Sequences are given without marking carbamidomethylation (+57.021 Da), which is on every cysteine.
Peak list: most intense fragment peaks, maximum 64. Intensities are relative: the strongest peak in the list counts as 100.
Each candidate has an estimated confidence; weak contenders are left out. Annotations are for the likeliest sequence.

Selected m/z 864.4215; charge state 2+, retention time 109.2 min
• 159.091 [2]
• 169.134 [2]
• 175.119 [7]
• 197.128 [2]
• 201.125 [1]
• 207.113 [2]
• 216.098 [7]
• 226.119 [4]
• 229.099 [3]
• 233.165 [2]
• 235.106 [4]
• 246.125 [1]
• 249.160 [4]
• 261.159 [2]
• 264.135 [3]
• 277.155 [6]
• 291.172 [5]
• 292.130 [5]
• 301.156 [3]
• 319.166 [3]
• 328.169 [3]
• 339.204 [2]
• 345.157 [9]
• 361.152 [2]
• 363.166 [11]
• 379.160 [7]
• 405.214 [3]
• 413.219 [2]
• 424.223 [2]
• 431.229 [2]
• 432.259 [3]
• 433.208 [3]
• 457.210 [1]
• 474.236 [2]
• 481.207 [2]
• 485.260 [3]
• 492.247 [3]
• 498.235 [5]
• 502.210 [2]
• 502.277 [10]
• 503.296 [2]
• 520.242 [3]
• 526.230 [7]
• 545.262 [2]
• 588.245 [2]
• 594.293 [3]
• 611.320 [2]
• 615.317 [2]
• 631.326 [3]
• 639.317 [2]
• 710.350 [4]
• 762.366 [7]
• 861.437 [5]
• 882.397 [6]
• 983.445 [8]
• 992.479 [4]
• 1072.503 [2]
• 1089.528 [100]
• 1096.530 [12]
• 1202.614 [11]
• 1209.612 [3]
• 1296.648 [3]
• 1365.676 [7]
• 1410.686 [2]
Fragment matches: y1 at 175.119; y4 at 502.277; y5 at 631.326; y6 at 762.366; y7 at 861.437; y8 at 992.479; y9 at 1089.528; y9(2+) at 545.262; y10 at 1202.614; y11 at 1365.676; b2 at 235.106; b3 at 363.166; b4 at 526.230; b5 at 639.317; y4-17 at 485.260; y9-17 at 1072.503; b3-18 at 345.157; a2 at 207.113; a4 at 498.235; a5 at 611.320; internal PV-28 at 169.134; internal PV at 197.128; internal SQ at 216.098; internal PM at 229.099; internal YL-28 at 249.160; internal QY-28 at 264.135; internal YL at 277.155; internal QY at 292.130; internal PMV at 328.169; internal SQY-18 at 361.152; internal SQY at 379.160; internal QYL at 405.214; internal VMEP at 457.210; internal SQYL at 492.247
Proposed sequence: FSQYLPMVMEPVMR (very high)
Theoretical neutral mass: 1726.8245 Da
Cleavages seen: 10 of 13
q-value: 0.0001
Source protein: TOG domain-containing protein (A0A8R2M1S6)
Protein positions: 618-631
Order taken from the database: F1-S2, P11-M13

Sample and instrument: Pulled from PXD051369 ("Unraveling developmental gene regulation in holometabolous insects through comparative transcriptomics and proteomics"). Sample: Bombyx mori. Digestion was done with trypsin. Instrument: Orbitrap Exploris 480 (fragmentation by HCD).